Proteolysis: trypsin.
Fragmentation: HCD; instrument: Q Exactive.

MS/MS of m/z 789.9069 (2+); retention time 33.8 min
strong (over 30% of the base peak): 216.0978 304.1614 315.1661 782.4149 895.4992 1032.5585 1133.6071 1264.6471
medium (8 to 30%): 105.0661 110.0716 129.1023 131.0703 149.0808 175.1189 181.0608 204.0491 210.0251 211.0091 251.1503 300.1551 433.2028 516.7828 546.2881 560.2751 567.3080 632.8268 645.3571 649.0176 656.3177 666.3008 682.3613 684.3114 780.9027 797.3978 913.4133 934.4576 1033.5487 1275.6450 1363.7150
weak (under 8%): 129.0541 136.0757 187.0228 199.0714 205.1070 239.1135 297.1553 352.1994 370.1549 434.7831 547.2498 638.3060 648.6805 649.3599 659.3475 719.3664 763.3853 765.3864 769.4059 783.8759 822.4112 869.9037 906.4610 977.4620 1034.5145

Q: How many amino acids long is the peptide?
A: 13 residues in total.

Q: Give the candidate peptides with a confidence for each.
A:
#1 SQVMTHLHVIEER | secure

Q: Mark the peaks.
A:
| m/z | ion |
|---|---|
| 110.0716 | immonium H |
| 175.1189 | y1 |
| 199.0714 | b2-NH3 |
| 216.0978 | b2 |
| 239.1135 | int. TH |
| 251.1503 | int. HL |
| 297.1553 | b3-H2O |
| 304.1614 | y2 |
| 315.1661 | b3 |
| 352.1994 | int. THL |
| 370.1549 | int. MTH |
| 433.2028 | y3 |
| 516.7828 | y8(2+) |
| 546.2881 | y4 |
| 547.2498 | b5 |
| 567.3080 | y9(2+) |
| 632.8268 | y10(2+) |
| 645.3571 | y5 |
| 656.3177 | a6 |
| 666.3008 | b6-H2O |
| 682.3613 | y11(2+) |
| 684.3114 | b6 |
| 765.3864 | y6-NH3 |
| 769.4059 | a7 |
| 780.9027 | precursor-H2O(2+) |
| 782.4149 | y6 |
| 797.3978 | b7 |
| 895.4992 | y7 |
| 906.4610 | a8 |
| 934.4576 | b8 |
| 1032.5585 | y8 |
| 1133.6071 | y9 |
| 1264.6471 | y10 |
| 1275.6450 | b11 |
| 1363.7150 | y11 |